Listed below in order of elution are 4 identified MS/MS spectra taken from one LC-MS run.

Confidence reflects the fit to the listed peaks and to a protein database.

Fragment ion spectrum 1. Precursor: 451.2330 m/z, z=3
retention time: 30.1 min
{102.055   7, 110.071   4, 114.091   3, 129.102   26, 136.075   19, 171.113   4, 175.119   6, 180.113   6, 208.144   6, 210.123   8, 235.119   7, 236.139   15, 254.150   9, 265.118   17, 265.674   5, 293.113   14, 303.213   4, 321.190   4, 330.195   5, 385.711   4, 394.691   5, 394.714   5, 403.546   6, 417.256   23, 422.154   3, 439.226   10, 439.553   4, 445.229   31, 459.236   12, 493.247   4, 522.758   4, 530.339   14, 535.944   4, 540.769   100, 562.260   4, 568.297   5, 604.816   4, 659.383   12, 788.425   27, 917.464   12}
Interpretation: [+42.0106]-TKYEEEINKR [99%]
Peak assignments:
{102.055   7 Imm-E, 110.071   4 unknown, 114.091   3 unknown, 129.102   26 unknown, 136.075   19 Imm-Y, 171.113   4 unknown, 175.119   6 y_1, 180.113   6 unknown, 208.144   6 unknown, 210.123   8 unknown, 235.119   7 unknown, 236.139   15 unknown, 254.150   9 b_2-18, 265.118   17 int. YE-28, 265.674   5 y_4^2, 293.113   14 int. YE, 303.213   4 y_2, 321.190   4 y_5-18^2, 330.195   5 y_5^2, 385.711   4 y_6-18^2, 394.691   5 unknown, 394.714   5 y_6^2, 403.546   6 y_9^3, 417.256   23 y_3, 422.154   3 int. YEE, 439.226   10 unknown, 439.553   4 unknown, 445.229   31 precursor-18^3, 459.236   12 y_7^2, 493.247   4 unknown, 522.758   4 unknown, 530.339   14 y_4, 535.944   4 unknown, 540.769   100 y_8^2, 562.260   4 unknown, 568.297   5 unknown, 604.816   4 y_9^2, 659.383   12 y_5, 788.425   27 y_6, 917.464   12 y_7}

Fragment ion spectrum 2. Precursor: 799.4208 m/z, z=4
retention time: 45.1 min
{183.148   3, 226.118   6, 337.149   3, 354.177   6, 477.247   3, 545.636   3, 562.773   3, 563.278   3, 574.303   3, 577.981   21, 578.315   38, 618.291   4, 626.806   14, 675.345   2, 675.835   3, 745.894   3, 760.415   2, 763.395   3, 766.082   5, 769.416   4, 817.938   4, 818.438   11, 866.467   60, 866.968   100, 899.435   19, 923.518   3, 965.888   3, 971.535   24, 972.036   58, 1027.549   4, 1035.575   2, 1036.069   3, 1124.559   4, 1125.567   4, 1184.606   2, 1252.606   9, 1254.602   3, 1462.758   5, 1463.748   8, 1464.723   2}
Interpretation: PQGPPPPGGNPQQPLPPPAGKPQGPPPPPQGGR selected as M+1 [90%]
Peak assignments:
{183.148   3 unknown, 226.118   6 b_2, 337.149   3 unknown, 354.177   6 int. PQQ, 477.247   3 b_5, 545.636   3 y_17^3, 562.773   3 unknown, 563.278   3 unknown, 574.303   3 b_6, 577.981   21 y_18^3, 578.315   38 y_18^3 iso1, 618.291   4 unknown, 626.806   14 unknown, 675.345   2 unknown, 675.835   3 unknown, 745.894   3 unknown, 760.415   2 unknown, 763.395   3 unknown, 766.082   5 unknown, 769.416   4 y_16^2, 817.938   4 y_17^2, 818.438   11 y_17^2 iso1, 866.467   60 y_18^2, 866.968   100 y_18^2 iso1, 899.435   19 b_10, 923.518   3 unknown, 965.888   3 unknown, 971.535   24 y_20^2, 972.036   58 y_20^2 iso1, 1027.549   4 unknown, 1035.575   2 y_21^2, 1036.069   3 y_21^2 iso1, 1124.559   4 b_12, 1125.567   4 b_12 iso1, 1184.606   2 y_12, 1252.606   9 b_13, 1254.602   3 unknown, 1462.758   5 b_15, 1463.748   8 unknown, 1464.723   2 unknown}

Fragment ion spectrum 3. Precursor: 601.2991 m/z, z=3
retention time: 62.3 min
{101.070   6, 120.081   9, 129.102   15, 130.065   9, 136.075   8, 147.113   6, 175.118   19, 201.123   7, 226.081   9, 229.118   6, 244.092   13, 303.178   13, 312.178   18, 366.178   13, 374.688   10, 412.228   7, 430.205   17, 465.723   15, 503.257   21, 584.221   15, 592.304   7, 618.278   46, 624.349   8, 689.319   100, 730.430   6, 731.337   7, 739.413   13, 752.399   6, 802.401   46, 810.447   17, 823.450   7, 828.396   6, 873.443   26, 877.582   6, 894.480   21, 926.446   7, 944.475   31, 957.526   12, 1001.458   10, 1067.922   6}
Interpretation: [+42.0106]-KQC[+57.0215]ASLQAAIADAEQR [98%]
Peak assignments:
{101.070   6 Imm-Q, 120.081   9 unknown, 129.102   15 unknown, 130.065   9 unknown, 136.075   8 unknown, 147.113   6 unknown, 175.118   19 y_1, 201.123   7 int. SL, 226.081   9 unknown, 229.118   6 unknown, 244.092   13 unknown, 303.178   13 y_2, 312.178   18 unknown, 366.178   13 unknown, 374.688   10 unknown, 412.228   7 unknown, 430.205   17 unknown, 465.723   15 unknown, 503.257   21 y_4, 584.221   15 unknown, 592.304   7 unknown, 618.278   46 y_5, 624.349   8 unknown, 689.319   100 y_6, 730.430   6 unknown, 731.337   7 unknown, 739.413   13 unknown, 752.399   6 unknown, 802.401   46 y_7, 810.447   17 unknown, 823.450   7 unknown, 828.396   6 unknown, 873.443   26 y_8, 877.582   6 unknown, 894.480   21 unknown, 926.446   7 unknown, 944.475   31 y_9, 957.526   12 unknown, 1001.458   10 unknown, 1067.922   6 unknown}

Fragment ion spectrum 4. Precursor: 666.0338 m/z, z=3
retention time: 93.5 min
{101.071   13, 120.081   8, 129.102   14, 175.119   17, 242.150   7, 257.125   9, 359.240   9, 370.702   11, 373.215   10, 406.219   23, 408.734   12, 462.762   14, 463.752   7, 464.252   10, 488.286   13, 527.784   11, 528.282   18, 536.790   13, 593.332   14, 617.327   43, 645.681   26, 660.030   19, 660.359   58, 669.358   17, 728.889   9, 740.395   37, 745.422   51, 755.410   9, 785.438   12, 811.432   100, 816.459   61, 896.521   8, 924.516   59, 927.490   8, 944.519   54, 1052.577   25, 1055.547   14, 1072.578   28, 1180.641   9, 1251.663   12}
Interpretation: [+42.0106]-RVELEAALQQAKEELAR [99%]
Peak assignments:
{101.071   13 Imm-Q, 120.081   8 unknown, 129.102   14 unknown, 175.119   17 y_1, 242.150   7 int. LQ, 257.125   9 int. QQ, 359.240   9 y_3, 370.702   11 b_6^2, 373.215   10 y_6^2, 406.219   23 b_7^2, 408.734   12 y_7^2, 462.762   14 b_8^2, 463.752   7 unknown, 464.252   10 y_8-17^2, 488.286   13 y_4, 527.784   11 y_9-18^2, 528.282   18 y_9-17^2, 536.790   13 y_9^2, 593.332   14 y_10^2, 617.327   43 y_5, 645.681   26 unknown, 660.030   19 precursor-18^3, 660.359   58 precursor-17^3, 669.358   17 b_5, 728.889   9 y_13^2, 740.395   37 b_6, 745.422   51 y_6, 755.410   9 unknown, 785.438   12 y_14^2, 811.432   100 b_7, 816.459   61 y_7, 896.521   8 a_8, 924.516   59 b_8, 927.490   8 y_8-17, 944.519   54 y_8, 1052.577   25 b_9, 1055.547   14 y_9-17, 1072.578   28 y_9, 1180.641   9 b_10, 1251.663   12 b_11}

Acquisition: The sample material stems from Homo sapiens. Protein digestion was performed with trypsin. Frag. method: HCD.